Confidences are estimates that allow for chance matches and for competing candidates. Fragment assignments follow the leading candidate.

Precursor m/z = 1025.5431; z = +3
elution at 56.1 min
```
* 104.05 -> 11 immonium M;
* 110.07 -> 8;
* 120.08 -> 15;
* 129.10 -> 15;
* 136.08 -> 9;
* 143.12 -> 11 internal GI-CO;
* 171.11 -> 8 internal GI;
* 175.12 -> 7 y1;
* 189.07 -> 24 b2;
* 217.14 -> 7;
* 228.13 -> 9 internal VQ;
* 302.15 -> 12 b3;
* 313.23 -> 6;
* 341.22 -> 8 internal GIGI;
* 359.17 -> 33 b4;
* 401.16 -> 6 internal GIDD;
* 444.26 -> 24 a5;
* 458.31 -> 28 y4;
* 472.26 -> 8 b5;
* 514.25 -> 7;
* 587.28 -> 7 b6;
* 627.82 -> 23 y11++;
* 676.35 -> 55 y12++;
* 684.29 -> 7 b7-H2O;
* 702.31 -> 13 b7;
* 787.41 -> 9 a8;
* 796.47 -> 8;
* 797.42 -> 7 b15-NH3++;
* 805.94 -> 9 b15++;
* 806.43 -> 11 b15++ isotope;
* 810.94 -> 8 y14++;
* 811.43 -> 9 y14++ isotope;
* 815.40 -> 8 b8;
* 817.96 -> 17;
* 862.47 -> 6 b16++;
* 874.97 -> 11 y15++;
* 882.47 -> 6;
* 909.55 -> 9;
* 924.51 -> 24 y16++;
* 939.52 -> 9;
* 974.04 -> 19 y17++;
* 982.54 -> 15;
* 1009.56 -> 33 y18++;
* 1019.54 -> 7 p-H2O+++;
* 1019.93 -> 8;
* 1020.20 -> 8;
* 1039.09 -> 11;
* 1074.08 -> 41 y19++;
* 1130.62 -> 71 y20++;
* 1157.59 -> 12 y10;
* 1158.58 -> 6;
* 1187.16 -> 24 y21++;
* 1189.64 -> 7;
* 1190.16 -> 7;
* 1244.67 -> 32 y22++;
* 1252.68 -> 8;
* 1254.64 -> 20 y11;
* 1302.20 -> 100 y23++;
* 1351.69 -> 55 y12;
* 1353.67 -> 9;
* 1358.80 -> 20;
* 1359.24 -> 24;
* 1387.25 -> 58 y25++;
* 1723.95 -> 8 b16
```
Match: MGIGIDDILEAVVQRIPPPETEQDGLLR [0.99]
Molecular formula: C134H224N36O44S | Calculated monoisotopic mass: 3073.6118 Da | Mass error: -1.4 ppm | Share of listed intensity explained: 79% | Backbone bonds with an ion: 19 of 27 | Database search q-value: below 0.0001 | Protein match: Elongation factor 4 (lepA, B2UQX7) | Protein's organism: Akkermansia muciniphila | Order not shown by the fragments: M1-G2, P19-D24, G25-L27

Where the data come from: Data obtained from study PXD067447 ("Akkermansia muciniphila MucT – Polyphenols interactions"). The sample was prepared from Akkermansia muciniphila ATCC BAA-835. Sample conditions: strain: MucT (ATCC BAA-835); material: cells; medium: basal medium; treatment: vehicle control; time: 21 h. The digest was prepared with trypsin. MS2 spectra: HCD, acquired on Orbitrap Exploris 480.